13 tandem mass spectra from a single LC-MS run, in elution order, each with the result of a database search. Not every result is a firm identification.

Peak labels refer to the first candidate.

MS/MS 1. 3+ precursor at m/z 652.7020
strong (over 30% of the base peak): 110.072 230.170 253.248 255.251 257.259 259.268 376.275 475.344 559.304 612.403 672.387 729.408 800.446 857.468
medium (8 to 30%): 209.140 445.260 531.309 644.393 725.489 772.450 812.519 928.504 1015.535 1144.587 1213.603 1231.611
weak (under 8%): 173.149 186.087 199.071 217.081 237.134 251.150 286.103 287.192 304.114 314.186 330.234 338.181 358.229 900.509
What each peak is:
- 376.275: y1
- 475.344: y2
- 612.403: y3
- 725.489: y4
- 812.519: y5
- 287.192: b1
- 358.229: b2
- 445.260: b3
- 559.304: b4
- 672.387: b5
- 729.408: b6
- 800.446: b7
- 857.468: b8
- 928.504: b9
- 1015.535: b10
- 1144.587: b11
- 1231.611: b12
- 1213.603: b12-18
- 330.234: a2
- 531.309: a4
- 644.393: a5
- 772.450: a7
- 900.509: a9
- 186.087: internal GAG
- 199.071: internal SE-18
- 209.140: internal HV-28
- 217.081: internal SE
- 237.134: internal HV
- 251.150: internal LH
- 286.103: internal SES-18
- 304.114: internal SES
- 338.181: internal SLH
- 110.072: imm H
- 230.170: intact tag
Peptide matches:
* (tmt)-GASNLGAGASESLHVK(tmt) [almost certain, 99%]

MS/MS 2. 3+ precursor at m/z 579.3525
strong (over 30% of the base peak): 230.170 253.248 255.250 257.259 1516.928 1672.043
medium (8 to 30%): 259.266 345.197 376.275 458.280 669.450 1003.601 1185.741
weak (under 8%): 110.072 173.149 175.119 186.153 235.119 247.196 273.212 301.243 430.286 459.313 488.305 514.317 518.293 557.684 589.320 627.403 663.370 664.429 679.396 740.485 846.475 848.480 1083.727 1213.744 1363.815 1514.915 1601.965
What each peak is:
- 376.275: y1
- 345.197: b1
- 458.280: b2
- 589.320: b3
- 1003.601: b5
- 1213.744: b7
- 459.313: y2-64
- 669.450: y4-64
- 1083.727: y6-64
- 430.286: a2
- 1185.741: a7
- 230.170: intact tag
Peptide matches:
* (tmt)-DLMGK(tmt)PLM(ox)K(tmt) [highly likely, 90%]

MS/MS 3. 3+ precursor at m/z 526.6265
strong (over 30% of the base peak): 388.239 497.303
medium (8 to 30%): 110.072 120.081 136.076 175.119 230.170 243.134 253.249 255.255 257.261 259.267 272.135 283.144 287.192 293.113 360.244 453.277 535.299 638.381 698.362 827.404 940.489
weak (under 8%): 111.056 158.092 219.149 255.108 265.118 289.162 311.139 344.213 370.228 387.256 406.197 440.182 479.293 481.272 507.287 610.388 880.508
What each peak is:
- 175.119: y1
- 289.162: y2
- 535.299: y4
- 698.362: y5
- 827.404: y6
- 940.489: y7
- 287.192: b1
- 388.239: b2
- 638.381: b4
- 880.508: b6
- 158.092: y1-17
- 272.135: y2-17
- 370.228: b2-18
- 507.287: b3-18
- 360.244: a2
- 497.303: a3
- 610.388: a4
- 243.134: internal LE
- 265.118: internal EY-28
- 283.144: internal YF-28
- 293.113: internal EY
- 311.139: internal YF
- 406.197: internal LEY
- 440.182: internal EYF
- 110.072: imm H
- 120.081: imm F
- 136.076: imm Y
- 230.170: intact tag
Peptide matches:
* (tmt)-GTHLLEYFVNR [almost certain, 99%]

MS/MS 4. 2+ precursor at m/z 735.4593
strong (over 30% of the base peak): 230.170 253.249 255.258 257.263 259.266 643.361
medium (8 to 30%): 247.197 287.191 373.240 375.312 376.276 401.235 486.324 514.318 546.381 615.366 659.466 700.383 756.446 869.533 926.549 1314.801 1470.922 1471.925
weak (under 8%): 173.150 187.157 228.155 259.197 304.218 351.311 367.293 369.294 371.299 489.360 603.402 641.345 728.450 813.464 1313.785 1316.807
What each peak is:
- 376.276: y1
- 700.383: b4
- 813.464: b5
- 926.549: b6
- 230.170: intact tag
Peptide matches:
* (tmt)-NINEILAPK(tmt) [highly likely, 90%]

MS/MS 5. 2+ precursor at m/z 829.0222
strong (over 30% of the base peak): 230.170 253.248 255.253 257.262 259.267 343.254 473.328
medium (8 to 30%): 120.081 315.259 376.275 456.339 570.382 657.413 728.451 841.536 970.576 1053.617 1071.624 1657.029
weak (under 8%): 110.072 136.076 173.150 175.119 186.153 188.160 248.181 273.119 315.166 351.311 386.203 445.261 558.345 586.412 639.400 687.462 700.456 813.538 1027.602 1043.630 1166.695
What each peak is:
- 376.275: y1
- 473.328: y2
- 586.412: y3
- 687.462: y4
- 343.254: b1
- 456.339: b2
- 570.382: b3
- 657.413: b4
- 728.451: b5
- 841.536: b6
- 970.576: b7
- 1071.624: b8
- 639.400: b4-18
- 1053.617: b8-18
- 1166.695: b9-18
- 315.259: a1
- 700.456: a5
- 813.538: a6
- 1043.630: a8
- 1657.029: prec
- 273.119: internal NSA
- 315.166: internal LNS
- 386.203: internal LNSA
- 230.170: intact tag
Peptide matches:
* (tmt)-ILNSAIETIPK(tmt) [almost certain, 99%]

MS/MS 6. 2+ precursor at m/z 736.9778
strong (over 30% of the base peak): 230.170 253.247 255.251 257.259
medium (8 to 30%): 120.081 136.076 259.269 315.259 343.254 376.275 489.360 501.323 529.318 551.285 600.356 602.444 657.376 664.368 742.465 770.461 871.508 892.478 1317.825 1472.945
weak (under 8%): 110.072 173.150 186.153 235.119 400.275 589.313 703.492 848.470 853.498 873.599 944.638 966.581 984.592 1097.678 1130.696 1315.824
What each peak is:
- 376.275: y1
- 489.360: y2
- 602.444: y3
- 703.492: y4
- 873.599: y6
- 944.638: y7
- 1130.696: y9
- 343.254: b1
- 400.275: b2
- 529.318: b3
- 600.356: b4
- 657.376: b5
- 770.461: b6
- 871.508: b7
- 984.592: b8
- 1097.678: b9
- 853.498: b7-18
- 966.581: b8-18
- 315.259: a1
- 501.323: a3
- 742.465: a6
- 1472.945: prec
- 230.170: intact tag
Peptide matches:
* (tmt)-LGEAGLTLLK(tmt) [almost certain, 99%]

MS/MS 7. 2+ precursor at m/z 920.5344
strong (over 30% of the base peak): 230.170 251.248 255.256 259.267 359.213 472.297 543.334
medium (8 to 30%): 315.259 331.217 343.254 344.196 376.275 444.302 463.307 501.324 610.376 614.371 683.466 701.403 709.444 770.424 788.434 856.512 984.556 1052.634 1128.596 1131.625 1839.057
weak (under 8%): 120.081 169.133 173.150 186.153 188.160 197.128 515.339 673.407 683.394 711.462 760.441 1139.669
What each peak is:
- 376.275: y1
- 463.307: y2
- 610.376: y3
- 709.444: y4
- 856.512: y5
- 1052.634: y7
- 1139.669: y8
- 359.213: b1
- 472.297: b2
- 543.334: b3
- 614.371: b4
- 701.403: b5
- 788.434: b6
- 984.556: b8
- 1131.625: b9
- 683.394: b5-18
- 770.424: b6-18
- 331.217: a1
- 444.302: a2
- 515.339: a3
- 673.407: a5
- 760.441: a6
- 169.133: internal PV-28
- 197.128: internal PV
- 344.196: internal PVF
- 120.081: imm F
- 230.170: intact tag
Peptide matches:
* (tmt)-ELAASSPVFVFSK(tmt) [almost certain, 99%]

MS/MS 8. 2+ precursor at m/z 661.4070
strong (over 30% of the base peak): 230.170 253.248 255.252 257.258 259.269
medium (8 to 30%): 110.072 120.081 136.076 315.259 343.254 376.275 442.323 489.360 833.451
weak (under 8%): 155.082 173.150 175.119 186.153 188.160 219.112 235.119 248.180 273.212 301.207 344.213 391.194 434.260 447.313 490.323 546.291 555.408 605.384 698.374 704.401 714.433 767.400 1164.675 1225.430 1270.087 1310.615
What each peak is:
- 376.275: y1
- 489.360: y2
- 767.400: y4
- 343.254: b1
- 442.323: b2
- 555.408: b3
- 704.401: b4
- 833.451: b5
- 315.259: a1
- 230.170: intact tag
Peptide matches:
* [+229.1629]-LVIC[+45.9877]EIK[+229.1629] [highly likely, 90%]

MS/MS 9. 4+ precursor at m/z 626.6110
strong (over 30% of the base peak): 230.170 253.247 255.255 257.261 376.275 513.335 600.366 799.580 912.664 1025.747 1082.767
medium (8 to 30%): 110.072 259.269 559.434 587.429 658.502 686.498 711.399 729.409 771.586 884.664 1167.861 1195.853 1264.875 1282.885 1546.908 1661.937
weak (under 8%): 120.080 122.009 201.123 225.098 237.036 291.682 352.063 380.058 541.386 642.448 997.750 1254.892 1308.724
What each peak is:
- 376.275: y1
- 513.335: y2
- 600.366: y3
- 729.409: y4
- 587.429: b1
- 686.498: b2
- 799.580: b3
- 912.664: b4
- 1025.747: b5
- 1082.767: b6
- 1195.853: b7
- 1282.885: b8
- 1546.908: b10
- 1661.937: b11
- 291.682: y3-18(2+)
- 711.399: y4-18
- 1264.875: b8-18
- 559.434: a1
- 658.502: a2
- 771.586: a3
- 884.664: a4
- 997.750: a5
- 1167.861: a7
- 1254.892: a8
- 201.123: internal LS
- 225.098: internal SH
- 237.036: internal SC[+45.9877]
- 352.063: internal SC[+45.9877]D
- 380.058: internal C[+45.9877]DD
- 110.072: imm H
- 230.170: intact tag
Peptide matches:
* [+229.1629]-K[+229.1629]VLLLGLSC[+45.9877]DDLESHK[+229.1629] [highly likely, 90%]

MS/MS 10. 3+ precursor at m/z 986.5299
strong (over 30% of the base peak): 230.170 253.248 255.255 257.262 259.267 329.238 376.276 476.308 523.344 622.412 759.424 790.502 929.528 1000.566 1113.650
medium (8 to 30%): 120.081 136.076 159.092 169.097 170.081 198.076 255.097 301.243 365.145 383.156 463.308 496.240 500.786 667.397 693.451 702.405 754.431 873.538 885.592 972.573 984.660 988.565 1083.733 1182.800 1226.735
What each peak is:
- 376.276: y1
- 523.344: y2
- 622.412: y3
- 693.451: y4
- 790.502: y5
- 329.238: b1
- 476.308: b2
- 702.405: b4
- 759.424: b5
- 929.528: b7
- 1000.566: b8
- 1113.650: b9
- 1226.735: b10
- 873.538: y6-64
- 988.565: y7-64
- 301.243: a1
- 972.573: a8
- 169.097: internal PA
- 120.081: imm F
- 136.076: imm Y
- 159.092: imm W
- 230.170: intact tag
Peptide matches:
* (tmt)-VFPEGLGALIYENSWDM(ox)PAVFK(tmt) [highly likely, 90%]

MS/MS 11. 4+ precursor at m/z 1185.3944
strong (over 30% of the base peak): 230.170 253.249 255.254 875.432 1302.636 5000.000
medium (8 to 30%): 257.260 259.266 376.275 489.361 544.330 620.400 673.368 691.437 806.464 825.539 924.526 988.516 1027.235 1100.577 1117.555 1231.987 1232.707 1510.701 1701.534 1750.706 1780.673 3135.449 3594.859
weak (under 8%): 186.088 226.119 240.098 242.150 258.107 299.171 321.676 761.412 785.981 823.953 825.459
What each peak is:
- 376.275: y1
- 489.361: y2
- 620.400: y3
- 691.437: y4
- 806.464: y5
- 544.330: b3
- 673.368: b4
- 875.432: b6
- 988.516: b7
- 1117.555: b8
- 1302.636: b10
- 186.088: internal QG
- 240.098: internal EQ-18
- 242.150: internal GIA
- 258.107: internal EQ
- 299.171: internal QGI
- 230.170: intact tag
Peptide matches:
* (tmt)-SQVESDLEQGIAGAVPIPSDDAGK(tmt)NEVISAIVANVDAMIK(tmt) [highly likely, 90%]

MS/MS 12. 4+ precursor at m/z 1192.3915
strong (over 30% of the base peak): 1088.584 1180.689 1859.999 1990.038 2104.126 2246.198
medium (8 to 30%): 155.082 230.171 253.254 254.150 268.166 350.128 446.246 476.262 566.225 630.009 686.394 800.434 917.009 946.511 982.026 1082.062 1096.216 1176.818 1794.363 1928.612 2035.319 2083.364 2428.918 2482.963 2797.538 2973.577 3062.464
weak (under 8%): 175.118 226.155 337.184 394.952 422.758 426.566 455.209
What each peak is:
- 175.118: y1
- 476.262: y4
- 686.394: y6
- 1180.689: y11
- 446.246: b2
- 1859.999: b12
- 2104.126: b14
- 2246.198: b16
- 800.434: b10-18(2+)
- 155.082: internal PG
- 254.150: internal PGV
- 268.166: internal IPG
- 230.171: intact tag
Peptide matches:
* (tmt)-TDQIEVDK(tmt)ETLEMLAALGM(ox)SEIPGVVQVDPVAVQPIPFGR [about even, 50%]
* (tmt)-TDQIEVDK(tmt)ETLEM(ox)LAALGMSEIPGVVQVDPVAVQPIPFGR [less likely, 10%]
* anything else [about even, 40%]

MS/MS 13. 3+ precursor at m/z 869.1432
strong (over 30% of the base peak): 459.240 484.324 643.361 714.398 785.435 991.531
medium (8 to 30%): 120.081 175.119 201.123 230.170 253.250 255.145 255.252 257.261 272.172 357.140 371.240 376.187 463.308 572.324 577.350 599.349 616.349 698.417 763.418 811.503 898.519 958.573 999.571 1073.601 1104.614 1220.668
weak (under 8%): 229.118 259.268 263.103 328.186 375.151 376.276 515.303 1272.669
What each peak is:
- 175.119: y1
- 272.172: y2
- 371.240: y3
- 484.324: y4
- 599.349: y5
- 698.417: y6
- 811.503: y7
- 958.573: y8
- 1073.601: y9
- 1220.668: y10
- 459.240: b2
- 572.324: b3
- 643.361: b4
- 714.398: b5
- 785.435: b6
- 898.519: b7
- 999.571: b8
- 1272.669: b11
- 255.145: y2-17
- 201.123: internal DI-28
- 229.118: internal DI
- 263.103: internal FD
- 328.186: internal LVD
- 375.151: internal TGTD
- 376.187: internal DIF
- 120.081: imm F
- 230.170: intact tag
Peptide matches:
* (tmt)-NDIAAAITGTDIFDFLVDIVPR [almost certain, 99%]
Likely co-fragmented peptide: (tmt)-DGLTFLDLIVIQIENLNSK(tmt), charge 3, m/z 868.51; its peaks: y1 376.276, y2 463.308, b3 515.303, y3 577.350, b4 616.349, b5 763.418, b7 991.531, b8 1104.614

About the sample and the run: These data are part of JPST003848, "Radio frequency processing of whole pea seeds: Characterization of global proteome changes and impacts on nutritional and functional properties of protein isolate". Species: Lathyrus oleraceus subsp. oleraceus. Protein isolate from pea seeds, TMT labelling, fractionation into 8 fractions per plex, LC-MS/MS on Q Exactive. Experimental condition: material: seed protein isolate. Digestion enzyme: trypsin. Run on Q Exactive.